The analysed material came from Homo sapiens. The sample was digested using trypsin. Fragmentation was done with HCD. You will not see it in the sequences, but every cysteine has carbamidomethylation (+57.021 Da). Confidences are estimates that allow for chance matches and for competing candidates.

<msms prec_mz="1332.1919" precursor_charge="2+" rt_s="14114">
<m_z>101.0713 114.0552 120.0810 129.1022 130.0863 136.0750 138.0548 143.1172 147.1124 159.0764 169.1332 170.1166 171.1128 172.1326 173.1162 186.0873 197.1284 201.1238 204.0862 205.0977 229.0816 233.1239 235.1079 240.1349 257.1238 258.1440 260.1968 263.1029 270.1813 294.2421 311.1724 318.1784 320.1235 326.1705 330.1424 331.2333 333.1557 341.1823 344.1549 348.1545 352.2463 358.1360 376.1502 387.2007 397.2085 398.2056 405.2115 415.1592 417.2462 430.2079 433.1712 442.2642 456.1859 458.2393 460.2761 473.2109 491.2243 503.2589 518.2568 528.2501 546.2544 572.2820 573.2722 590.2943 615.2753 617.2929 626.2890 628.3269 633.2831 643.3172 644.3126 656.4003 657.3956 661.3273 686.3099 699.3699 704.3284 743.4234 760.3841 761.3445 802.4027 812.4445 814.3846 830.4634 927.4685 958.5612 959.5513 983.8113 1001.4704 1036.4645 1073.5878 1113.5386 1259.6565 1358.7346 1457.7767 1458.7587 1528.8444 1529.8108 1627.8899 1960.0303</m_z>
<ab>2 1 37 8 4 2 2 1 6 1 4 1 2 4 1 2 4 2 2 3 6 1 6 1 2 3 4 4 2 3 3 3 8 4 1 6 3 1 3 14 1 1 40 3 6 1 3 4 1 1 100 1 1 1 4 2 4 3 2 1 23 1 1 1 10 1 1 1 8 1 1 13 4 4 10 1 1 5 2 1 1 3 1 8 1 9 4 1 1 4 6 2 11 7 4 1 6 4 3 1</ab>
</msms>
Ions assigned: 101.0713 (imm. Q), 114.0552 (b1), 120.0810 (imm. F), 129.1022 (y1-18), 130.0863 (y1-17), 143.1172 (int GI-28), 147.1124 (y1), 159.0764 (int SA), 169.1332 (int PV-28), 171.1128 (int GI), 186.0873 (int GQ), 197.1284 (int PV), 201.1238 (int IS), 205.0977 (int FG), 229.0816 (b2), 235.1079 (int DF-28), 240.1349 (int GIS-18), 257.1238 (int AGQ), 258.1440 (int GIS), 260.1968 (y2), 263.1029 (int DF), 270.1813 (int VAV), 318.1784 (int FGI), 320.1235 (int DFG), 326.1705 (int PVE), 331.2333 (y3), 333.1557 (int GQF), 344.1549 (int SAGQ), 348.1545 (a3), 358.1360 (b3-18), 376.1502 (b3), 397.2085 (int PVEA), 405.2115 (int FGIS), 415.1592 (b4-18), 417.2462 (int FVAV), 430.2079 (int WDK), 433.1712 (b4), 442.2642 (y4-18), 460.2761 (y4), 518.2568 (a5), 528.2501 (b5-18), 546.2544 (b5), 615.2753 (b6-18), 633.2831 (b6), 656.4003 (y6), 686.3099 (b7-18), 704.3284 (b7), 743.4234 (y7), 761.3445 (b8), 812.4445 (y8-18), 830.4634 (y8), 958.5612 (y9), 1036.4645 (b10), 1073.5878 (y10), 1259.6565 (y11), 1358.7346 (y12), 1457.7767 (y13), 1528.8444 (y14), 1627.8899 (y15), 1960.0303 (y18)
Top candidate: [Acetyl]-ADFGISAGQFVAVVWDKSSPVEALK
Probability correct: 0.99
Not ruled out: none in contention
Modified residues: acetylation on the N-terminus
Molecular formula: C123H187N29O37
Theoretical neutral mass: 2662.3643 Da
Taxon: Homo sapiens
Observed mass: 2662.369 Da
Residues the ladder does not order: Q9-F10, P20-V21